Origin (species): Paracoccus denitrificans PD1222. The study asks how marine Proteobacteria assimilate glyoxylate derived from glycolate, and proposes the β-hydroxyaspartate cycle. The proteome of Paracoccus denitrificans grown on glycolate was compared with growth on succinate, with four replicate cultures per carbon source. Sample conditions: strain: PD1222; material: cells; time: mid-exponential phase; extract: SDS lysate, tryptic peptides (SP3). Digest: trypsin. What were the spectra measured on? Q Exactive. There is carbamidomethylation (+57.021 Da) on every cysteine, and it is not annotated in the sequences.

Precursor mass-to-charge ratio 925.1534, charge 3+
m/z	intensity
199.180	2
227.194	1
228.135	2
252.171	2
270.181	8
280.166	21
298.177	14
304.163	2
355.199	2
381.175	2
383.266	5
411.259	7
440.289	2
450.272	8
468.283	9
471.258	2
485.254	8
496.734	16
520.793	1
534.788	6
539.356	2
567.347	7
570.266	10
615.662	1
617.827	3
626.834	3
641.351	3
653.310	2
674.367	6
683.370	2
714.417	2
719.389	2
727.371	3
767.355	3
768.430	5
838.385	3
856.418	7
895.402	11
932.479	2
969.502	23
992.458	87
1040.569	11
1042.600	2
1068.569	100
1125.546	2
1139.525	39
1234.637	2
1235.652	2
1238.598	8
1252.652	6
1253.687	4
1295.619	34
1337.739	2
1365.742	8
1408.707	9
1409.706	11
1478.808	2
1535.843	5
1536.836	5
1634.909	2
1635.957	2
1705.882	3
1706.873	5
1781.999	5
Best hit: VQVREDELVPSLIGVFPGANWYER
Confidence: secure
Modified residues: none
Elemental formula: C127H193N33O37
Theoretical neutral mass: 2772.4235 Da
Explained intensity: 92%
Bonds covered: 16 of 23
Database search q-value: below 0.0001
Protein's organism: Paracoccus denitrificans
Neutral mass: 2772.438 Da
Order not shown by the fragments: V1-Q2, V3-D6, P10-S11, W21-Y22, E23-R24
Annotation:
1068.569  b9
992.458  y8
1139.525  y9
1295.619  y11
969.502  b8
280.166  int PSL-H2O
496.734  y8²⁺
298.177  int PSL
895.402  y7
1040.569  a9
1409.706  y12 13C
570.266  y9²⁺
468.283  int PSLIG
1408.707  y12
1365.742  b12
270.181  int IGV
1238.598  y10
485.254  b8²⁺
411.259  int PSLI
856.418  b7
567.347  int PSLIGV
1252.652  b11
674.367  b12-H2O²⁺
534.788  b9²⁺
768.430  b14²⁺
1781.999  b16
383.266  int LIGV
1706.873  y15 13C
1536.836  b14 13C
1535.843  b14
727.371  b6
767.355  y5
1705.882  y15
617.827  b11-H2O²⁺
838.385  y6
626.834  b11²⁺
1337.739  a12
1235.652  b22²⁺
1634.909  b15
304.163  y2
1234.637  b11-H2O
1478.808  b13
228.135  b2
683.370  b12²⁺
653.310  y4